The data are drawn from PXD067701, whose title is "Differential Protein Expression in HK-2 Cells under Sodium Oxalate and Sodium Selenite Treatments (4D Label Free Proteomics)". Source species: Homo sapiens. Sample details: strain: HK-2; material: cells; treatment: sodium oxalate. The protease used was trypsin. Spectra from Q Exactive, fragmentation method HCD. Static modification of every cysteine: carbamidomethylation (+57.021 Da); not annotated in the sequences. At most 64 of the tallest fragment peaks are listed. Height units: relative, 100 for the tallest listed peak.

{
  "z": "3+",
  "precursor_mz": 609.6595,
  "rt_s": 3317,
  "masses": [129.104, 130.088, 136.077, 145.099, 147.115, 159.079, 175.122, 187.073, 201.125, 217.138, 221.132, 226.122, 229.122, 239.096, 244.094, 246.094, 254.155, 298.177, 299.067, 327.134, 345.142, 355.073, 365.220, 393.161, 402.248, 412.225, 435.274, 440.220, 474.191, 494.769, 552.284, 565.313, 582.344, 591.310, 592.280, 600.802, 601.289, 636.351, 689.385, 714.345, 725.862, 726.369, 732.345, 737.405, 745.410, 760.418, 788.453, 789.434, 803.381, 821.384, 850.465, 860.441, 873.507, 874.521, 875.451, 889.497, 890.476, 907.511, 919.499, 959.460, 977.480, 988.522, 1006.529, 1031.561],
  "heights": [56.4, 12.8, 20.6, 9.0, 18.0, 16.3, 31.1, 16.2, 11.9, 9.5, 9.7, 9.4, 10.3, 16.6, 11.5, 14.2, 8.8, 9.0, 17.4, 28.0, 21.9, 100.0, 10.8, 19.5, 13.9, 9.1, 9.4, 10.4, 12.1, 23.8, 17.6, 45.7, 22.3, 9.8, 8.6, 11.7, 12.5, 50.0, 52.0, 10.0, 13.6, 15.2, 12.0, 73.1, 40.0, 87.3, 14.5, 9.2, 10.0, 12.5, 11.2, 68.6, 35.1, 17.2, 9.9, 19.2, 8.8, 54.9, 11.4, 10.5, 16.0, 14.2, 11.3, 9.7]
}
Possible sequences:
  FTTGQGASAVGLTAYVQR, probability 99%
Modifications: none; Molecular formula: C80H127N23O26; Theoretical neutral mass: 1825.9323 Da; Precursor error: +13.3 ppm; Bond coverage: 9 of 17; Protein match: DNA replication licensing factor MCM2 (MCM2, P49736); Position in protein: 545-562; Organism: Homo sapiens; Precursor neutral mass: 1825.957 Da; Peptide ends: one end was not made by the enzyme; Order not fixed by the main ion series: F1-G6, A7-A9, V16-Q17
Identified fragments: 737.405: y6; 907.511: y8; 636.351: y5; 565.313: y4; 175.122: y1; 136.077: imm Y; 889.497: y8-H2O; 977.480: b11; 402.248: y3; 821.384: b9; 732.345: b8-H2O; 959.460: b11-H2O; 803.381: b9-H2O; 221.132: a2; 890.476: y8-NH3; 592.280: b6